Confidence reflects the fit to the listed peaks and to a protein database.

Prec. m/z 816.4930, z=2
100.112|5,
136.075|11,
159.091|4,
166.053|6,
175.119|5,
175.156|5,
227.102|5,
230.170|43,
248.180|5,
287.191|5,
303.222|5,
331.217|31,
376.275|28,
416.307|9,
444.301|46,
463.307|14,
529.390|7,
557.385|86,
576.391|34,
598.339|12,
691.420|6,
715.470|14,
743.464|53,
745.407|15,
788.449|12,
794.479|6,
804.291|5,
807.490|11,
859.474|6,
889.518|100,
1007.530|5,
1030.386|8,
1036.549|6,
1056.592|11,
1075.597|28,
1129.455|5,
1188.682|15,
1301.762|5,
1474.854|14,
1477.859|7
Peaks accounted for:
376.28,y1
463.31,y2
576.39,y3
691.42,y4
889.52,y6
1075.60,y7
1188.68,y8
1301.76,y9
331.22,b1
444.30,b2
557.39,b3
743.46,b4
1056.59,b7
303.22,a1
416.31,a2
529.39,a3
715.47,a4
807.49,prec-H2O^2+
159.09,immonium W
230.17,cleaved tag
Match: (tmt)-TILWPTDLSK(tmt)
Assignment confidence: 99%
Calculated monoisotopic mass: 1630.9700 Da
Mass error: +0.9 ppm
Share of listed intensity explained: 79%
Backbone bonds with an ion: 8 of 9
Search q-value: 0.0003
Protein: Universal stress protein (DQK91_15740, A0A6P1ZDY6)
Residues: 5-14
Neutral mass: 1630.971 Da
Residues whose order the peaks leave open: P5-T6

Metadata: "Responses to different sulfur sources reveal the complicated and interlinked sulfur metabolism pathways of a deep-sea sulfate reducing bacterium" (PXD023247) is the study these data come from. Source species: Oceanidesulfovibrio marinus. Conditions of this sample: run type: fraction series; strain: CS1; material: cells. Protein cleavage by trypsin. Fragmentation by HCD; spectra measured on Q Exactive Plus.